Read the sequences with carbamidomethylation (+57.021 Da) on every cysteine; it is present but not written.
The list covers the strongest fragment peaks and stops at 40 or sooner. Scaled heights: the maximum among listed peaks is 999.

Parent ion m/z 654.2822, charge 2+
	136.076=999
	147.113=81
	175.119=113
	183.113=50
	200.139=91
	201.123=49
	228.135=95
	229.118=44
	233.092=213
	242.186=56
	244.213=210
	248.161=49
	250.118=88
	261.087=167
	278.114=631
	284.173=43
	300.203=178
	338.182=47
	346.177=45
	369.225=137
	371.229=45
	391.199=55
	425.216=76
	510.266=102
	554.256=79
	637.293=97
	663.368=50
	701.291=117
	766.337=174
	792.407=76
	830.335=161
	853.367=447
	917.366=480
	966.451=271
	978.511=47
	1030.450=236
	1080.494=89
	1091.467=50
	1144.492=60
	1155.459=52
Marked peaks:
175.119 y1 +R
338.182 y2 +Y
425.216 y3 +S
554.256 y4 +E
701.291 y5 +M(ox)
830.335 y6 +E
917.366 y7 +S
1030.450 y8 +L
1144.492 y9 +N
278.114 b2 +YN
391.199 b3 +L
637.293 y5-CH4SO
766.337 y6-CH4SO
853.367 y7-CH4SO
966.451 y8-CH4SO
1080.494 y9-CH4SO
261.087 b2-NH3
250.118 a2
183.113 int(LS-H2O)
200.139 int(NL-CO)
201.123 int(LS)
228.135 int(NL)
136.076 imm(Y)
Candidate: YNLSEM(ox)ESYR (almost certain)
Mods: oxidation on M6 | Chemical formula: C55H82N14O21S | Theoretical neutral mass: 1306.5500 Da | Cleavages seen: 9 of 9 | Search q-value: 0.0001 | Residues the ladder does not order: none

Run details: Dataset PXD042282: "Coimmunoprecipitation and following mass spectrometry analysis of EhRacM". The sample comes from Entamoeba histolytica HM-1:IMSS. Conditions of this sample: strain: HM-1:IMSS; material: trophozoites; genotype: empty vector (pEhEx-HA mock); treatment: DSP crosslinking; medium: BIS medium; extract: anti-HA co-immunoprecipitation eluate. Proteins were digested with trypsin. Note that the instrument was Orbitrap Fusion Lumos.